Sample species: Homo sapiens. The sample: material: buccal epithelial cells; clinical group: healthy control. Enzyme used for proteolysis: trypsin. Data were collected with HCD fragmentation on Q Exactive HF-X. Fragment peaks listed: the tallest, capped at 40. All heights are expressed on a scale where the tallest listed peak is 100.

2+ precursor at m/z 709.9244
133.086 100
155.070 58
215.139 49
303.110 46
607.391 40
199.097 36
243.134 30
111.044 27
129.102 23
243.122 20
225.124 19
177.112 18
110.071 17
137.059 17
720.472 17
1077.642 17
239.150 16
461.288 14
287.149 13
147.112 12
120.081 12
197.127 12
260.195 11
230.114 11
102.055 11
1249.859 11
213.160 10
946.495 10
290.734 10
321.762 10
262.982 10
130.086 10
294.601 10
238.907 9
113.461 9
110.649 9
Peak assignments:
102.055: a1
110.071: imm(H)
129.102: y1-H2O
130.086: y1-NH3
147.112: y1
215.139: a2
225.124: b2-H2O
243.134: b2
260.195: y2
461.288: internal LPHL
607.391: y5
720.472: y6
1077.642: y9
Peptide: ELVTQQLPHLLK (highly likely)
Theoretical neutral mass: 1417.8293 Da
Intensity explained: 36%
Cleavages seen: 6 of 11
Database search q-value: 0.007
From protein: Protein S100-A13 (S100A13, Q99584)
Order not shown by the fragments: E1-L2, T4-Q6, P8-L10